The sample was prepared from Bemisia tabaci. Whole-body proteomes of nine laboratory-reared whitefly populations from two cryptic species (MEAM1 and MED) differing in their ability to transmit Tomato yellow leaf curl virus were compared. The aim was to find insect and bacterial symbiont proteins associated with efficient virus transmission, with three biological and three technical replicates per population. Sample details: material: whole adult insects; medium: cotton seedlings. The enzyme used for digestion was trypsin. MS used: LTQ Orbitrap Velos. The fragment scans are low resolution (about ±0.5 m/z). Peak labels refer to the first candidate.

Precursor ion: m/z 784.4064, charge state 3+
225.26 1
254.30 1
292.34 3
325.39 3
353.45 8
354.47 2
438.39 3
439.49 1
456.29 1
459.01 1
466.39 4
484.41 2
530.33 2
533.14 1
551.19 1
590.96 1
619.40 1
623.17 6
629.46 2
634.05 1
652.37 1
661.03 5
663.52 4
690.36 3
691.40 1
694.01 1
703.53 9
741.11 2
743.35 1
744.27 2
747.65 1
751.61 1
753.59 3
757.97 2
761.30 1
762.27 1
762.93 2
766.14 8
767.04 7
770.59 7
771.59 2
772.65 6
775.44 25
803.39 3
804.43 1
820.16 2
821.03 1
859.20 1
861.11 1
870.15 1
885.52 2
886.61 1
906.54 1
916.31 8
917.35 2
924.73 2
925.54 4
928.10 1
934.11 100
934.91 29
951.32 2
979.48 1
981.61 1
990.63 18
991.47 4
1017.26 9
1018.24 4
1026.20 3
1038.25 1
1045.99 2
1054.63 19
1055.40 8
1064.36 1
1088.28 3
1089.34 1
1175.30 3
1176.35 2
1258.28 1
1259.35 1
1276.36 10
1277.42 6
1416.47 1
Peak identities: y17^2+ at 934.11; y20^2+ at 1054.63; y18^2+ at 990.63; y19-H2O^2+ at 1017.26; y20^3+ at 703.53; y14^2+ at 770.59; b5-H2O at 466.39; y7 at 803.39; y19^2+ at 1026.20; y6 at 690.36; y15^2+ at 820.16; y6 13C at 691.40; y7 13C at 804.43
Peptide call: ELGALPMVHAENGDIIAENTKK with an M+1 precursor, 0.90
PTMs: none
Molecular formula: C101H168N28O34S
Calculated monoisotopic mass: 2349.1998 Da
Bonds covered: 8 of 21
Measured neutral mass: 2350.197 Da (M+1 peak)